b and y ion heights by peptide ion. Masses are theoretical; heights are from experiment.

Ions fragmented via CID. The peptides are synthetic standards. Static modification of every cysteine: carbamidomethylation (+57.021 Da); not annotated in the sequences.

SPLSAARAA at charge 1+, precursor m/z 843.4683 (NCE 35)
298.176 11 b3
317.193 3 y3
385.208 7 b4
456.245 13 b5
459.267 12 y5
527.282 15 b6
546.299 17 y6
659.383 11 y7
683.383 100 b7
754.421 48 b8
756.436 2 y8

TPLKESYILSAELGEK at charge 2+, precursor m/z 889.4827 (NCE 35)
276.155 2 y2
312.192 11 b3
333.177 7 y3
440.287 16 b4
446.261 18 y4
480.274 1 y9²⁺
523.300 2 b9²⁺
569.329 13 b5
575.304 10 y5
602.335 3 b11²⁺
605.322 2 y11²⁺
646.341 20 y6
656.361 11 b6
666.856 2 b12²⁺
669.843 2 y12²⁺
723.398 8 b13²⁺
733.373 100 y7
751.909 2 b14²⁺
790.432 50 y14²⁺
816.430 17 b15²⁺
819.425 23 b7
838.959 25 y15²⁺
846.457 70 y8
932.509 35 b8
959.541 47 y9
1045.593 37 b9
1122.604 33 y10
1132.625 13 b10
1203.662 9 b11
1209.636 73 y11
1332.705 18 b12
1338.679 88 y12
1445.789 12 b13
1466.774 21 y13
1502.810 4 b14
1579.858 5 y14
1631.853 8 b15

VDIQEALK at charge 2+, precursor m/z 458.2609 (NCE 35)
147.113 8 y1
215.103 34 b2
260.197 15 y2
328.187 13 b3
331.234 12 y3
351.213 35 y6²⁺
408.727 1 y7²⁺
585.288 6 b5
588.335 59 y5
656.325 11 b6
701.419 100 y6
769.409 14 b7
816.446 30 y7

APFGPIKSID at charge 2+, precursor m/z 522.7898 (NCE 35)
169.097 8 b2
247.129 4 y2
288.174 2 y5²⁺
316.166 13 b3
334.161 2 y3
336.700 25 y6²⁺
356.213 2 b7²⁺
365.211 2 y7²⁺
373.187 21 b4
399.729 3 b8²⁺
438.745 24 y8²⁺
456.271 21 b9²⁺
462.256 13 y4
470.240 2 b5
487.271 100 y9²⁺
575.340 2 y5
583.324 17 b6
672.393 41 y6
711.419 20 b7
729.414 48 y7
798.451 7 b8
876.483 38 y8
911.535 12 b9

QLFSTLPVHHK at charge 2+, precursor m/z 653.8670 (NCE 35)
242.150 7 b2
284.172 14 y2
389.218 14 b3
421.231 7 y3
512.285 14 b9²⁺
533.296 21 y9²⁺
580.814 7 b10²⁺
589.838 21 y10²⁺
617.352 100 y5
690.382 7 b6
730.436 21 y6
831.484 14 y7
918.516 29 y8
1023.562 14 b9
1065.584 36 y9
1160.621 7 b10

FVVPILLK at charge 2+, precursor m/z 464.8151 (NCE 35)
247.144 53 b2
341.747 5 y6²⁺
346.213 19 b3
583.418 48 y5
682.486 100 y6
781.555 3 y7
782.517 2 b7